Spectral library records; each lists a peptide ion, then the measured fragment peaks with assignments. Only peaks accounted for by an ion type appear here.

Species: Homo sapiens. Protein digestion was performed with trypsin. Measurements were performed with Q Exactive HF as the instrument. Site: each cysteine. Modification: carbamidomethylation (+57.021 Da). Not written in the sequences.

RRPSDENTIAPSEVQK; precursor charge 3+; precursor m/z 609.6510
727.358=100 <b13²⁺>
129.103=63 <y1-H2O>
570.794=38 <b10²⁺>
147.113=28 <y1>
258.144=22 <y2-NH3>
776.892=20 <b14²⁺>
130.087=18 <y1-NH3>
306.665=18 <b5²⁺>
535.275=16 <b9²⁺>
662.837=14 <b12²⁺>
603.978=14 <p-NH3³⁺>
840.923=14 <b15²⁺>
257.162=14 <y2-H2O>
478.733=12 <b8²⁺>
687.369=11 <y6>
653.831=10 <b12-H2O²⁺>
718.354=10 <b13-H2O²⁺>
758.408=9 <y7>
275.173=9 <y2>
314.136=6 <internal-PSE>
612.321=6 <b5>
374.241=6 <y3>
296.125=5 <internal-PSE-H2O>
1123.557=5 <b10-NH3>
228.135=5 <internal-VQ>
371.190=5 <b6²⁺>
1140.578=4 <b10>
428.206=4 <b7²⁺>
469.726=4 <b8-H2O²⁺>
939.429=3 <b8-NH3>
Confidence: high, 99%

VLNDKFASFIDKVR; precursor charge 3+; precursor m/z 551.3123
120.081=100 <imm(F)>
517.311=77 <y4>
935.530=70 <y8>
175.120=69 <y1>
1082.604=61 <y9>
630.397=53 <y5>
864.497=50 <y7>
402.284=44 <y3>
777.464=31 <y6>
711.384=18 <y12-H2O²⁺>
274.189=17 <y2>
605.854=15 <y10²⁺>
500.283=8 <y4-NH3>
315.702=8 <y5²⁺>
432.752=8 <y7²⁺>
541.807=8 <y9²⁺>
Confidence: high, 99%